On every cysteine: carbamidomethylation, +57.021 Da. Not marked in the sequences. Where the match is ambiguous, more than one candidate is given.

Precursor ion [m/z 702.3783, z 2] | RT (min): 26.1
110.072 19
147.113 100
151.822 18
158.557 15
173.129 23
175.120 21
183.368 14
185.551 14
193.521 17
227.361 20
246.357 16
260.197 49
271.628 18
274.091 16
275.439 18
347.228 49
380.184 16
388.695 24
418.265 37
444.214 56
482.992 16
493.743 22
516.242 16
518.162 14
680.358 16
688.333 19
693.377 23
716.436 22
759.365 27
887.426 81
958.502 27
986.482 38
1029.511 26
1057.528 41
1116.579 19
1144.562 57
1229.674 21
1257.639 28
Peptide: TREETAAQVASLK
Estimated probability: 99%
Error: +0.3 ppm
Intensity explained: 64%
Bonds covered: 8 of 12
Protein match: Polycystin-2 (PKD2, Q13563)
Position in protein: 398-410
Annotated peaks:
- y1, 147.113
- y2, 260.197
- y3, 347.228
- b7 2+, 380.184
- y4, 418.265
- b8 2+, 444.214
- b9 2+, 493.743
- b4, 516.242
- b6, 688.333
- precursor-H2O 2+, 693.377
- y7, 716.436
- b7, 759.365
- b8, 887.426
- b9, 986.482
- b10, 1057.528
- b11, 1144.562
- b12, 1257.639

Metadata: This sample is of Homo sapiens origin. Experimental condition: strain: ARPE-19; material: late endosomes; genotype: wild type. The proteins had been digested by trypsin. Measurements were performed with Q Exactive HF as the instrument.